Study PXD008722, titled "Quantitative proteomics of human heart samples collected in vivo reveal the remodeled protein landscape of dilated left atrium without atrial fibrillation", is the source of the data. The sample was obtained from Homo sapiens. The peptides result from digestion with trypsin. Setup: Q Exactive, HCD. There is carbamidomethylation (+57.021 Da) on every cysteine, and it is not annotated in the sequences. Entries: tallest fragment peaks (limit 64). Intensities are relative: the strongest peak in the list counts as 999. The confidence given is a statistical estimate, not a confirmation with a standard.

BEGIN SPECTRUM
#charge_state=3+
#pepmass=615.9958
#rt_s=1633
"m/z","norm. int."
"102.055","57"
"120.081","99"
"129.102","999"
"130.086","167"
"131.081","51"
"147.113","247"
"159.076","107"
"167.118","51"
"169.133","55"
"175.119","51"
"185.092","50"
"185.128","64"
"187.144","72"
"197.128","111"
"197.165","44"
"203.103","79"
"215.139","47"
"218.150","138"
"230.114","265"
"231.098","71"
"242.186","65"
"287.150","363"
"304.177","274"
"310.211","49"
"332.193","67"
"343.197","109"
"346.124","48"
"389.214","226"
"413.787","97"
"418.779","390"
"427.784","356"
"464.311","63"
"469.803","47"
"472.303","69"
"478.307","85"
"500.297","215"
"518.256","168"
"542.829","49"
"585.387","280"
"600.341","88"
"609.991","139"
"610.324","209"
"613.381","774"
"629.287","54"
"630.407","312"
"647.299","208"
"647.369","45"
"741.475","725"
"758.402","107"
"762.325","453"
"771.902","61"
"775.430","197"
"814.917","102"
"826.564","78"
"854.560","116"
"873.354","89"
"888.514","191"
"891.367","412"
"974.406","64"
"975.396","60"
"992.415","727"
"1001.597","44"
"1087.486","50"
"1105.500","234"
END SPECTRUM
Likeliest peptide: FRPVLKLTEDEEGNAK
How sure: confident
Alternative assignments: none in contention
Theoretical neutral mass: 1844.9632 Da
Error: +1.3 ppm
Matched intensity: 83%
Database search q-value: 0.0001
Protein: Pyruvate dehydrogenase protein X component, mitochondrial (PDHX, O00330)
Location: 445-460
Taxon: Homo sapiens
Observed mass: 1844.966 Da
Order taken from the database: F1-R2, P3-V4
Explained peaks: 147.113 = y1, 218.150 = y2, 332.193 = y3, 389.214 = y4, 518.256 = y5, 647.299 = y6, 762.325 = y7, 891.367 = y8, 992.415 = y9, 1105.500 = y10, 771.902 = y14 2+, 304.177 = b2, 500.297 = b4, 613.381 = b5, 741.475 = b6, 854.560 = b7, 427.784 = b7 2+, 478.307 = b8 2+, 542.829 = b9 2+, 600.341 = b10 2+, 814.917 = b14 2+, 129.102 = y1-H2O, 130.086 = y1-NH3, 629.287 = y6-H2O, 873.354 = y8-H2O, 974.406 = y9-H2O, 975.396 = y9-NH3, 1087.486 = y10-H2O, 287.150 = b2-NH3, 418.779 = b7-H2O 2+, 472.303 = a4, 585.387 = a5, 826.564 = a7, 609.991 = p-H2O 3+, 610.324 = p-NH3 3+, 169.133 = int. PV-CO, 187.144 = int. LT-CO, 197.128 = int. PV, 203.103 = int. TE-CO, 215.139 = int. LT, 231.098 = int. TE, 242.186 = int. LK, 310.211 = int. PVL, 346.124 = int. TED, 102.055 = immonium E, 120.081 = immonium F